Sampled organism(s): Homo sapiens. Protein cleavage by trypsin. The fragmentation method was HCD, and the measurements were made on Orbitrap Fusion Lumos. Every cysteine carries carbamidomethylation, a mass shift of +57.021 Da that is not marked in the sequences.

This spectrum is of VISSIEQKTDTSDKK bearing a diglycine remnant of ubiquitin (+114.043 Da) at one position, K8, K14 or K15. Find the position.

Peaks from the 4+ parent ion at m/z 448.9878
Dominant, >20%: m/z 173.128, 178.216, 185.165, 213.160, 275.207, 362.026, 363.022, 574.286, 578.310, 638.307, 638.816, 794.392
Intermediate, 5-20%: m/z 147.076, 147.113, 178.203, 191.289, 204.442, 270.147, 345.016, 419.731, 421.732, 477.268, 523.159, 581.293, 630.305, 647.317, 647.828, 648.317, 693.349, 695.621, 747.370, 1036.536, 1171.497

Supporting ion data: y2 at 275.207, y5 at 578.310 and y7 at 794.392. Fit: K8, not K14. The observation of y2 at 275.207, y5 at 578.310 and y7 at 794.392 is consistent with K8 and inconsistent with K15. Result: site K8, VISSIEQK[GG]TDTSDKK.

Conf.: very high, 99%
Explained peaks: 147.113 y1, 185.165 a2, 213.160 b2, 275.207 y2, 477.268 y4, 574.286 y9-NH3²⁺, 578.310 y5, 638.307 y10-H2O²⁺, 638.816 y10-NH3²⁺, 647.317 y10²⁺, 693.349 y6, 747.370 y12²⁺, 794.392 y7, 1036.536 y8